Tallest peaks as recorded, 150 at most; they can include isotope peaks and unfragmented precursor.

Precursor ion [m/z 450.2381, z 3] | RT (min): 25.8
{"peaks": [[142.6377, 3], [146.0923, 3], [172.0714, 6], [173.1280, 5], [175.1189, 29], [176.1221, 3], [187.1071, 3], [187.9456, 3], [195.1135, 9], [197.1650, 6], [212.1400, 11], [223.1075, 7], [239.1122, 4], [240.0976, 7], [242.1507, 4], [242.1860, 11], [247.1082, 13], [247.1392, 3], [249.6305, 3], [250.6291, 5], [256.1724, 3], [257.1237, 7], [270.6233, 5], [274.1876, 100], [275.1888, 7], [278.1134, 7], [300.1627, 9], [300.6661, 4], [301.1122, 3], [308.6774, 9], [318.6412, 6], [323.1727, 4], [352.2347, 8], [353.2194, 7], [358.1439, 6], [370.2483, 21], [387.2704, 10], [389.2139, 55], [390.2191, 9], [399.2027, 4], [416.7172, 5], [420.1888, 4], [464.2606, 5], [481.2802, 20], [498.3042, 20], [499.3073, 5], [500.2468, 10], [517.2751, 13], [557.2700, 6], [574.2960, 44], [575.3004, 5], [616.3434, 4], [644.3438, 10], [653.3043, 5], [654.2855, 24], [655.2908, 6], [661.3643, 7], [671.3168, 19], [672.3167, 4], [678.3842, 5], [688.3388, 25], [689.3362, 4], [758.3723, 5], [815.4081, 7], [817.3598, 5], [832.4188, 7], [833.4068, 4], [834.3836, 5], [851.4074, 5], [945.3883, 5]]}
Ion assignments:
175.1189: y1
274.1876: y2
389.2139: y3
195.1135: y3^2
517.2751: y4
574.2960: y5
688.3388: y6
851.4074: y7
242.1860: b2
370.2483: b3
498.3042: b4
661.3643: b5
832.4188: b7
416.7172: b7^2
500.2468: y4-NH3
250.6291: y4-NH3^2
557.2700: y5-NH3
671.3168: y6-NH3
834.3836: y7-NH3
352.2347: b3-H2O
353.2194: b3-NH3
481.2802: b4-NH3
644.3438: b5-NH3
758.3723: b6-NH3
815.4081: b7-NH3
172.0714: internal NG
242.1507: internal LQ
257.1237: internal QQ
278.1134: internal YN
301.1122: internal GQD
420.1888: internal QQY
176.1221: y1 isotope
275.1888: y2 isotope
390.2191: y3 isotope
499.3073: b4 isotope
575.3004: y5 isotope
672.3167: y6-NH3 isotope
689.3362: y6 isotope
First choice: KLQQYNGQDVR
Chance of being right: 0.99
Chemical formula: C57H93N19O19 | Precursor error: +2.2 ppm | Bonds covered: 9 of 10 | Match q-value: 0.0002 | Order not shown by the fragments: K1-L2

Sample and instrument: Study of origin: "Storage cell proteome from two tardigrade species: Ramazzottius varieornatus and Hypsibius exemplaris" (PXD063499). Species in the dataset: Ramazzottius varieornatus and Hypsibius exemplaris. Two tardigrade species with different desiccation tolerance were compared by proteomics of their isolated storage cells, aiming to identify protein differences that could explain the tolerance disparity. Storage cells were isolated from starved adult animals of each species. Sample conditions: material: storage cells; treatment: starved 48 h. Protease used: trypsin. Spectra were acquired by HCD fragmentation; the instrument was Orbitrap Exploris 480.